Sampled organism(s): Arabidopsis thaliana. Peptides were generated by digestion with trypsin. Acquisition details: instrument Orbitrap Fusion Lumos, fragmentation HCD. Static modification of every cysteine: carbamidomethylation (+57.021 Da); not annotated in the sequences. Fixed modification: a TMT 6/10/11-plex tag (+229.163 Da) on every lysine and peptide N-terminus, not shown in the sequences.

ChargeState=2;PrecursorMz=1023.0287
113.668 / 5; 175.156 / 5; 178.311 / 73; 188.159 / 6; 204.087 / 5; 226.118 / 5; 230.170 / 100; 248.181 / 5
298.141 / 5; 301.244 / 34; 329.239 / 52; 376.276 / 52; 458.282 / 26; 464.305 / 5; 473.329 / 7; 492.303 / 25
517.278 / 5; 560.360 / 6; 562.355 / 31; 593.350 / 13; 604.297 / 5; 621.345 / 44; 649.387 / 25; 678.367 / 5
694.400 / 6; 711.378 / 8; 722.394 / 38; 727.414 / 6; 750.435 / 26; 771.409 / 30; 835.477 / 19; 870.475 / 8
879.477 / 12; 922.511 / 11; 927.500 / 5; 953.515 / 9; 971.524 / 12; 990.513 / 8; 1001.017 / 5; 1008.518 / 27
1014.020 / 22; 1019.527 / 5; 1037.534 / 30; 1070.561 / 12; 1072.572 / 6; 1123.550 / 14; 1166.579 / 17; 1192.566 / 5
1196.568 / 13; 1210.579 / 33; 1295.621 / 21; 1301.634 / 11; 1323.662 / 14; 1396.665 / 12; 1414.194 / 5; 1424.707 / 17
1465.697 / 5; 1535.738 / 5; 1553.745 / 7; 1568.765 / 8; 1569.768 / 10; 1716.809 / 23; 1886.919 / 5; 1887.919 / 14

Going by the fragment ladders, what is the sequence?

The neutral mass is 2044.043 Da for the 2+ precursor at m/z 1023.0287.

The y ions, taken from the C-terminus, build up from water plus a proton (19.018):
y1 376.276: +357.258 = K(+229.16)
y2 562.355: +186.079 = W
y3 649.387: +87.032 = S
y4 750.435: +101.048 = T
y5 879.477: +129.042 = E
y6 1008.518: +129.041 = E
y7 1123.550: +115.032 = D
y8 1210.579: +87.029 = S
y9 1323.662: +113.083 = L/I
y10 1424.707: +101.045 = T
y11 1553.745: +129.038 = E
y12 1716.809: +163.064 = Y
How far from the last y ion to MH+? 328.24 = V with the terminal +229.16

With a proton (1.007) as the starting point, the b ladder from the N-terminus reads:
b1 329.239: +328.232 = V with the terminal +229.16
b2 492.303: +163.064 = Y
b3 621.345: +129.042 = E
b4 722.394: +101.049 = T
b5 835.477: +113.083 = L/I
b6 922.511: +87.034 = S
b7 1037.534: +115.023 = D
b8 1166.579: +129.045 = E
b9 1295.621: +129.042 = E
b10 1396.665: +101.044 = T
Step from the final b ion to the whole peptide (MH+ - H2O): 630.37 = residues left unassigned

The peptide comes out as VYETLSDEETSWK, calculated mass 2044.041 Da. Caveat: nothing in these steps tells L from I.

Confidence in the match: 99%
Peak assignments:
m/z 376.276: y(1)+ +K
m/z 562.355: y(2)+ +W
m/z 649.387: y(3)+ +S
m/z 750.435: y(4)+ +T
m/z 879.477: y(5)+ +E
m/z 1008.518: y(6)+ +E
m/z 1123.550: y(7)+ +D
m/z 1210.579: y(8)+ +S
m/z 1323.662: y(9)+ +L
m/z 1424.707: y(10)+ +T
m/z 1553.745: y(11)+ +E
m/z 1716.809: y(12)+ +Y
m/z 329.239: b(1)+ +V
m/z 492.303: b(2)+ +Y
m/z 621.345: b(3)+ +E
m/z 722.394: b(4)+ +T
m/z 835.477: b(5)+ +L
m/z 922.511: b(6)+ +S
m/z 1037.534: b(7)+ +D
m/z 1166.579: b(8)+ +E
m/z 1295.621: b(9)+ +E
m/z 1396.665: b(10)+ +T
m/z 990.513: y(6)-H2O+
m/z 1192.566: y(8)-H2O+
m/z 1535.738: y(11)-H2O+
m/z 1019.527: b(7)-H2O+
m/z 1465.697: b(11)-H2O+
m/z 301.244: a(1)+
m/z 464.305: a(2)+
m/z 593.350: a(3)+
m/z 694.400: a(4)+
m/z 1014.020: p-H2O++
m/z 230.170: whole tag